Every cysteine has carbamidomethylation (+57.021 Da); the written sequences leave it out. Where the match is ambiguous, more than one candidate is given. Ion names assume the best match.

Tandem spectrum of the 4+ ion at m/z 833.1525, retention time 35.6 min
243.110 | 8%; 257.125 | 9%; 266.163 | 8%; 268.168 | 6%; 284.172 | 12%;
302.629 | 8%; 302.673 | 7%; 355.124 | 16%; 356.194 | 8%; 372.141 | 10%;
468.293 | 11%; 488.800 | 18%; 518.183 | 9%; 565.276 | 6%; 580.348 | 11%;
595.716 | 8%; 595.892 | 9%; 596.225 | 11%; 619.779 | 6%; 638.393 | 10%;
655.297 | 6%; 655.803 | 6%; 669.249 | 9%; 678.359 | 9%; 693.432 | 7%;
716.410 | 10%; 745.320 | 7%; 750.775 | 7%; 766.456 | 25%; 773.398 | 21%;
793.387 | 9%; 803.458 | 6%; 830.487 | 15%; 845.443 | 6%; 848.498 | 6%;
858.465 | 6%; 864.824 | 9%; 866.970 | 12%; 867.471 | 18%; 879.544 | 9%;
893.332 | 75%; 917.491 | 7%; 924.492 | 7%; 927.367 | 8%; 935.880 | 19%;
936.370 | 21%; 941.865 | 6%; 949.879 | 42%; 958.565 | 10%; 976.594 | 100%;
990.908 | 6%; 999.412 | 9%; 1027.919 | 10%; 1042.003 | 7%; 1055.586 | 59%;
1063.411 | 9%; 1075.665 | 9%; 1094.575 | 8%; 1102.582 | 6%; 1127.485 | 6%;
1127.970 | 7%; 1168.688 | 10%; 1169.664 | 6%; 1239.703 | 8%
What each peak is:
m/z 284.172: y2
m/z 468.293: y4
m/z 638.393: y6
m/z 766.456: y8
m/z 879.544: y9
m/z 976.594: y10
m/z 488.800: y10++
m/z 1075.665: y11
m/z 595.716: b10++
m/z 669.249: b11++
m/z 750.775: b12++
m/z 864.824: b15++
m/z 893.332: b16++
m/z 595.892: b16+++
m/z 949.879: b17++
m/z 999.412: b18++
m/z 1027.919: b19++
m/z 266.163: y2-H2O
m/z 990.908: b18-NH3++
m/z 257.125: GAQ internal
m/z 268.168: PLG internal
m/z 356.194: VGAQ internal
m/z 596.225: b16+++ M+1
Ranking:
- GGSMHMYCHEFYGGNGIVGAQVPLGAGIALHK via the M+1 peak | fairly confident
Molecular formula: C147H222N42O41S3
Calculated monoisotopic mass: 3327.5740 Da
Cleavages seen: 15 of 31
Species: Echinococcus multilocularis
Observed mass: 3328.581 Da (M+1 peak)
Stretches of unproven order: G1-E10, G13-N15, A20-Q21, G25-A26, G27-I28, A29-L30, H31-K32

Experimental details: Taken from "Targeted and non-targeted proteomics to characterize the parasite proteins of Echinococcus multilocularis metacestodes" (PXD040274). Sample origin: Echinococcus multilocularis. Sample details: material: metacestode vesicle tissue; method: nanoLC C18, Q Exactive, data-dependent label-free. Protease used: trypsin. The spectra were recorded with HCD fragmentation.